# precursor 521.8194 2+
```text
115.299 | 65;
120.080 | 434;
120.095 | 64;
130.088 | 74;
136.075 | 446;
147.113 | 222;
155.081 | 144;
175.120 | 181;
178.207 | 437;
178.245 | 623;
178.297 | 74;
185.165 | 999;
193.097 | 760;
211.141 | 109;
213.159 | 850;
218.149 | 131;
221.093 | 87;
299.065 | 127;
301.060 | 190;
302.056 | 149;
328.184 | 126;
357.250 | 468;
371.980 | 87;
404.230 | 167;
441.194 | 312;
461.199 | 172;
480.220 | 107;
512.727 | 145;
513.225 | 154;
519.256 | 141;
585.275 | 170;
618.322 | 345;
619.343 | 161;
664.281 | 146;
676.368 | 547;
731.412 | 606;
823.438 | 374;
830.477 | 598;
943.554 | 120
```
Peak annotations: [(185.17, "a2"), (213.16, "b2"), (731.41, "y6"), (830.48, "y7"), (618.32, "y5"), (147.11, "y1"), (404.23, "y3"), (519.26, "y4"), (218.15, "y2"), (328.18, "LVD internal"), (943.55, "y8"), (130.09, "y1-NH3")]
Candidate: VLVLVDWAK
Estimated probability: 99%
Competing matches: nothing close
Molecular formula: C51H83N11O12
Theoretical neutral mass: 1041.6223 Da
Intensity explained: 39%
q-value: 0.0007
Observed mass: 1041.624 Da
Order not shown by the fragments: none

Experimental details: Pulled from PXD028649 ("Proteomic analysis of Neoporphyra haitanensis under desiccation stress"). Sampled organism(s): Pyropia haitanensis. Experimental condition: material: thalli; treatment: desiccation to 5% relative water content. The protease used was trypsin. Instrument: Orbitrap Fusion Lumos (fragmentation by HCD).